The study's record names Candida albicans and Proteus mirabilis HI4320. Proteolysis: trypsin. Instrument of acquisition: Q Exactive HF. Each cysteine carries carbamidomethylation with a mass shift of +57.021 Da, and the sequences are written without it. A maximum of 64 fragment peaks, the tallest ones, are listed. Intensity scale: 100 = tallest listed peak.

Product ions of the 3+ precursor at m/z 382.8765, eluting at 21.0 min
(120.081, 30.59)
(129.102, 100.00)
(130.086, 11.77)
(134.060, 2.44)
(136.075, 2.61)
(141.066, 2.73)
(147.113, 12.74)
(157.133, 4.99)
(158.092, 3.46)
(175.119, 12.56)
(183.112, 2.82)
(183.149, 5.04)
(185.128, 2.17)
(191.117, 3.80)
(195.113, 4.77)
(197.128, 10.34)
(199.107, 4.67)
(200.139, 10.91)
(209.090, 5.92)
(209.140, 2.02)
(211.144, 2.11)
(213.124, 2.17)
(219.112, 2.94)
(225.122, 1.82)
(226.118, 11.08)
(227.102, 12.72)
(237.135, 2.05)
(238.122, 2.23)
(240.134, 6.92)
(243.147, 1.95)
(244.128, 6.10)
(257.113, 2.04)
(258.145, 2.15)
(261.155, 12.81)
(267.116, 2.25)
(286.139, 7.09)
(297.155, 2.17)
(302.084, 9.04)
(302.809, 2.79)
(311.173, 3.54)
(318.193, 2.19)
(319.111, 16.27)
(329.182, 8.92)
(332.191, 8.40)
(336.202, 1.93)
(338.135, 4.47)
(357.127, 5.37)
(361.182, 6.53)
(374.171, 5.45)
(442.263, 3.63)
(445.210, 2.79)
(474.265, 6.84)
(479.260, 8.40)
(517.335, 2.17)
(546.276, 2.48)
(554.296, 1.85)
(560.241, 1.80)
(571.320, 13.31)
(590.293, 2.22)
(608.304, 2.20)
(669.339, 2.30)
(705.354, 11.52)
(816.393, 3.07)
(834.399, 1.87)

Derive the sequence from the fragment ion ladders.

Precursor m/z 382.8765, charge 3+, neutral mass 1145.608 Da.

From the C-terminus, the y series, with water plus one proton (19.018) as its origin:
y1 147.113: +128.095 = K
y2 261.155: +114.042 = N
y3 332.191: +71.036 = A
y4 479.260: +147.069 = F
y5 608.304: +129.044 = E
y6 705.354: +97.050 = P
y7 834.399: +129.045 = E
How far from the last y ion to MH+? 312.22 = perhaps R + R

b ions in order from the N-terminus, measured from a proton (1.007):
b2 185.128: +184.121 = tentatively A + L/I, order unknown
b4 442.263: +257.135 = tentatively A + W, or E + K, or R + T, order unknown

The complement of y 834.399 lies 128.10 from b 185.128: K

So far the sequence reads [184.121 Da]KEPEFANK, with masses in place of the unread parts.

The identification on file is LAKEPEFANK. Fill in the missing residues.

Gap 184.121 -> LA (184.121)
Total: 1145.608 Da calculated, 1145.608 Da from the precursor.

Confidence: 99%
Peak identities: 120.081 [imm. F]; 129.102 [y1-H2O]; 130.086 [y1-NH3]; 147.113 [y1]; 157.133 [a2]; 185.128 [b2]; 213.124 [b4-NH3++]; 240.134 [y4++]; 243.147 [y2-H2O]; 244.128 [y2-NH3]; 261.155 [y2]; 311.173 [internal-AKE-H2O]; 329.182 [internal-AKE]; 332.191 [y3]; 374.171 [internal-PEF]; 442.263 [b4]; 445.210 [internal-PEFA]; 479.260 [y4]; 590.293 [y5-H2O]; 608.304 [y5]; 705.354 [y6]; 816.393 [y7-H2O]; 834.399 [y7]